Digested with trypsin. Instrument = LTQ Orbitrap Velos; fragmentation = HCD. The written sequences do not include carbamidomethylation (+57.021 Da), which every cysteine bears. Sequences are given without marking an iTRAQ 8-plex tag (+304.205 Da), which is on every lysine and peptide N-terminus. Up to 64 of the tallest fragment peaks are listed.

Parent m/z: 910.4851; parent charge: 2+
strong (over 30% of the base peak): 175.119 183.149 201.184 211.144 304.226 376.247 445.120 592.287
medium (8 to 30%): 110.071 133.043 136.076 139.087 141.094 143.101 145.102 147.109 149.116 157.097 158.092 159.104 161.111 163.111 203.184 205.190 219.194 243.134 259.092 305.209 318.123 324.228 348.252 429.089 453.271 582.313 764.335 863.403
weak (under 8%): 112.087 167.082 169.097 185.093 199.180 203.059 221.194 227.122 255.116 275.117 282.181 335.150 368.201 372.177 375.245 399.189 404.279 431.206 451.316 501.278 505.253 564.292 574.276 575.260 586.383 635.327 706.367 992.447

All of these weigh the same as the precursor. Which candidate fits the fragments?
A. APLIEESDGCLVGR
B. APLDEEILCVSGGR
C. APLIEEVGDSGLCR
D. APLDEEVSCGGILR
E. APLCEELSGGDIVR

Answer: C
Matched b and y ions by option: 5 for A, 3 for B, 9 for C, 3 for D and 3 for E.

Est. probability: 90%
Assigned peaks:
mz,ion
175.119,y1
335.150,y2
505.253,y4
592.287,y5
764.335,y7
863.403,y8
992.447,y9
376.247,b1
586.383,b3
158.092,y1-17
318.123,y2-17
431.206,y3-17
574.276,y5-18
575.260,y5-17
348.252,a1
324.228,int. PLI
372.177,int. IEE
453.271,int. PLIE
582.313,int. PLIEE
112.087,imm. R-17
133.043,imm. C(cam)
305.209,whole tag